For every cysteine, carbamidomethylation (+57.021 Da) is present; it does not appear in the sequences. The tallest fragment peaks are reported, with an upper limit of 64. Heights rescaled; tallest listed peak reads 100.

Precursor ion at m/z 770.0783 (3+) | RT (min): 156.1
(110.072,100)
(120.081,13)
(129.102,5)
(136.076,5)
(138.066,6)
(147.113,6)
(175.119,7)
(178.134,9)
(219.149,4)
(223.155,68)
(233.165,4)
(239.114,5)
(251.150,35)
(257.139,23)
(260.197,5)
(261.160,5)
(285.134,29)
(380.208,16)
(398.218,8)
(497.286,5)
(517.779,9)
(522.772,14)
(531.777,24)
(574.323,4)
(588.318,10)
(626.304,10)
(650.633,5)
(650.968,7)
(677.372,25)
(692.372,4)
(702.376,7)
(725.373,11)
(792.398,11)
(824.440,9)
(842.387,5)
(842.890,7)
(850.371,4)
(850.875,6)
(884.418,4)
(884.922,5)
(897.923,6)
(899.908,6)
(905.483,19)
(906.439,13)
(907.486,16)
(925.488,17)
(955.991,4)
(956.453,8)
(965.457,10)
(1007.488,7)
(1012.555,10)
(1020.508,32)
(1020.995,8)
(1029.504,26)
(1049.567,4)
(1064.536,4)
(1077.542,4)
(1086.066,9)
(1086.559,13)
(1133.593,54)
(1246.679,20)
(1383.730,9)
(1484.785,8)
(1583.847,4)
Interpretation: HFINNVVTHILDLDFQNIR
Match confidence: 50%
Alternatives: HFLNNVVTHILDLDFQNIR - 50%
What each peak is (first sequence):
- 110.07: immonium H
- 223.16: int. HI-CO
- 1133.59: y_9
- 251.15: int. HI
- 1020.51: y_8
- 285.13: b_2
- 677.37: y_5
- 531.78: b_9++
- 257.14: a_2
- 1246.68: y_10
- 905.48: y_7
- 925.49: b_8
- 380.21: b_3-H2O
- 907.49: b_8-H2O
- 522.77: b_9-H2O++
- 120.08: immonium F
- 725.37: b_6
- 792.40: y_6
- 588.32: b_10++
- 1012.56: y_17++
- 626.30: b_5
- 824.44: b_7
- 1383.73: y_11
- 398.22: b_3
- 1484.79: y_12
- 702.38: b_12++
- 175.12: y_1
- 261.16: int. FI
- 239.11: int. TH
- 1583.85: y_13
- 692.37: y_11++
- 233.17: int. FI-CO

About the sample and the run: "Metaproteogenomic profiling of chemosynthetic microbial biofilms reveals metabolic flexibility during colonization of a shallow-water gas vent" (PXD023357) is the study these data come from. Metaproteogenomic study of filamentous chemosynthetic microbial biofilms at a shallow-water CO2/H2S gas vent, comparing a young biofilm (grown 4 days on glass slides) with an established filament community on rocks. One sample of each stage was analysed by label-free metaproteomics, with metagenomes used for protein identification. Sample conditions: organism: microbial mat metagenome (Epsilon- and Gammaproteobacteria); material: filamentous microbial biofilm; setting: shallow-water marine gas vent, about 3 m depth; extract: total protein, Laemmli buffer and urea, in-gel trypsin digest; method: label-free nanoLC-MS/MS, C18, Q Exactive HF, data-dependent acquisition. The digesting enzyme was trypsin.